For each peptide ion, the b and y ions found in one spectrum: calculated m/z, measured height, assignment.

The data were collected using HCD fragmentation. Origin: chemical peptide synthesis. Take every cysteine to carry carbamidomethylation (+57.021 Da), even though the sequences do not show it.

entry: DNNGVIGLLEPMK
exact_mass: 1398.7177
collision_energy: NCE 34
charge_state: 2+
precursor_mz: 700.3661
data:
- {mz: 147.11, height: 21, annotation: "y1"}
- {mz: 230.08, height: 21, annotation: "b2"}
- {mz: 278.15, height: 8, annotation: "y2"}
- {mz: 344.12, height: 6, annotation: "b3"}
- {mz: 375.21, height: 100, annotation: "y3"}
- {mz: 401.14, height: 34, annotation: "b4"}
- {mz: 500.21, height: 5, annotation: "b5"}
- {mz: 504.25, height: 14, annotation: "y4"}
- {mz: 613.29, height: 1, annotation: "b6"}
- {mz: 617.33, height: 10, annotation: "y5"}
- {mz: 642.85, height: 3, annotation: "y12²⁺"}
- {mz: 730.42, height: 6, annotation: "y6"}
- {mz: 783.40, height: 1, annotation: "b8"}
- {mz: 787.44, height: 54, annotation: "y7"}
- {mz: 900.52, height: 68, annotation: "y8"}
- {mz: 999.59, height: 8, annotation: "y9"}
- {mz: 1056.61, height: 14, annotation: "y10"}
- {mz: 1170.66, height: 5, annotation: "y11"}

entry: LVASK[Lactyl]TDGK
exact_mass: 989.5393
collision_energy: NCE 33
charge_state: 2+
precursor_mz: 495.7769
data:
- {mz: 147.11, height: 5, annotation: "y1"}
- {mz: 204.13, height: 5, annotation: "y2"}
- {mz: 213.16, height: 29, annotation: "b2"}
- {mz: 319.16, height: 7, annotation: "y3"}
- {mz: 420.21, height: 12, annotation: "y4"}
- {mz: 620.32, height: 9, annotation: "y5"}
- {mz: 707.36, height: 20, annotation: "y6"}
- {mz: 778.39, height: 100, annotation: "y7"}
- {mz: 877.46, height: 21, annotation: "y8"}

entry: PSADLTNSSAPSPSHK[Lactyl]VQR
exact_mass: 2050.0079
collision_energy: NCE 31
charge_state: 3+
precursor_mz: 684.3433
data:
- {mz: 175.12, height: 34, annotation: "y1"}
- {mz: 185.09, height: 73, annotation: "b2"}
- {mz: 256.13, height: 13, annotation: "b3"}
- {mz: 303.18, height: 17, annotation: "y2"}
- {mz: 370.21, height: 5, annotation: "y5²⁺"}
- {mz: 371.16, height: 66, annotation: "b4"}
- {mz: 402.25, height: 21, annotation: "y3"}
- {mz: 413.73, height: 5, annotation: "y6²⁺"}
- {mz: 462.26, height: 72, annotation: "y7²⁺"}
- {mz: 484.24, height: 27, annotation: "b5"}
- {mz: 505.77, height: 10, annotation: "y8²⁺"}
- {mz: 554.30, height: 90, annotation: "y9²⁺"}
- {mz: 585.29, height: 15, annotation: "b6"}
- {mz: 589.82, height: 33, annotation: "y10²⁺"}
- {mz: 602.36, height: 10, annotation: "y4"}
- {mz: 633.33, height: 17, annotation: "y11²⁺"}
- {mz: 676.85, height: 7, annotation: "y12²⁺"}
- {mz: 733.87, height: 38, annotation: "y13²⁺"}
- {mz: 739.42, height: 13, annotation: "y5"}
- {mz: 784.39, height: 23, annotation: "y14²⁺"}
- {mz: 786.36, height: 3, annotation: "b8"}
- {mz: 826.45, height: 21, annotation: "y6"}
- {mz: 840.94, height: 28, annotation: "y15²⁺"}
- {mz: 873.39, height: 5, annotation: "b9"}
- {mz: 898.45, height: 13, annotation: "y16²⁺"}
- {mz: 923.51, height: 74, annotation: "y7"}
- {mz: 933.97, height: 17, annotation: "y17²⁺"}
- {mz: 944.43, height: 1, annotation: "b10"}
- {mz: 977.48, height: 49, annotation: "y18²⁺"}
- {mz: 1010.54, height: 8, annotation: "y8"}
- {mz: 1107.59, height: 100, annotation: "y9"}
- {mz: 1128.52, height: 2, annotation: "b12"}
- {mz: 1178.63, height: 17, annotation: "y10"}
- {mz: 1265.66, height: 12, annotation: "y11"}
- {mz: 1352.69, height: 7, annotation: "y12"}